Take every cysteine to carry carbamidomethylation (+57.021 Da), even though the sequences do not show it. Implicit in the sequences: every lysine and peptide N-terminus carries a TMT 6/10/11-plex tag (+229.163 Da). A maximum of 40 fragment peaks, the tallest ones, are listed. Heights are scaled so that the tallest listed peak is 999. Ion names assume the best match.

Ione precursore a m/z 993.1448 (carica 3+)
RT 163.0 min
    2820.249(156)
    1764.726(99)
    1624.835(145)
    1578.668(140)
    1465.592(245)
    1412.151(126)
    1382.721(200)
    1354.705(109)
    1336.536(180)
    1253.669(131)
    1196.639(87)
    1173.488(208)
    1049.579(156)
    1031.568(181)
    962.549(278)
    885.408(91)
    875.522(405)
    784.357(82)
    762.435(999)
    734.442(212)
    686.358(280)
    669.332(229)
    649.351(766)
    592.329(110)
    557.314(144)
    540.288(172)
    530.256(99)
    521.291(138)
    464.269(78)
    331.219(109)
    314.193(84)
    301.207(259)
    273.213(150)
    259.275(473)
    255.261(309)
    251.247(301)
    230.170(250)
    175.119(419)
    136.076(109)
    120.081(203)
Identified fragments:
mz,ion
175.119,y1 +R
331.219,y2 +R
557.314,y4 +PE
686.358,y5 +E
301.207,b1 +A
464.269,b2 +Y
521.291,b3 +G
592.329,b4 +A
649.351,b5 +G
762.435,b6 +I
875.522,b7 +L
962.549,b8 +S
1049.579,b9 +S
1196.639,b10 +F
1253.669,b11 +G
1382.721,b12 +E
1624.835,b14 +IE
314.193,y2-NH3
540.288,y4-NH3
669.332,y5-NH3
784.357,y6-NH3
885.408,y7-NH3
1173.488,y9-NH3
1465.592,y11-NH3
1578.668,y12-NH3
1764.726,y14-NH3
1031.568,b9-H2O
273.213,a1
734.442,a6
120.081,immonium F
136.076,immonium Y
230.170,cleaved tag
Ranked matches:
#1 AYGAGILSSFGEIEYCQTDEPERR	very high
Formula: C126[13C]4H198N33[15N]O44S; Calculated mass: 2976.4126 Da; Error: -0.0 ppm; Explained intensity: 80%; Species: Mytilus galloprovincialis; Stretches of unproven order: I13-E14, Y15-D19, P21-E22

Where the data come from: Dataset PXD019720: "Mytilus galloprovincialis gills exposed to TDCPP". Sample species: Mytilus galloprovincialis. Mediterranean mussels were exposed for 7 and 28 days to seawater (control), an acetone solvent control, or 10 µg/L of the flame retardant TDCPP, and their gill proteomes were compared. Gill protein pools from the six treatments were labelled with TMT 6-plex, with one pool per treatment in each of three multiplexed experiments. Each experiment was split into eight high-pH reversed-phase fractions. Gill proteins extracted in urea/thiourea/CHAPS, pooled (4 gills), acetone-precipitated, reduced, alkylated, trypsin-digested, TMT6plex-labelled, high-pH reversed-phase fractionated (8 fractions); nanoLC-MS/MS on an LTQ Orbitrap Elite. Peptides were produced with trypsin as the protease. The experiment used LTQ Orbitrap Elite as its mass spectrometer.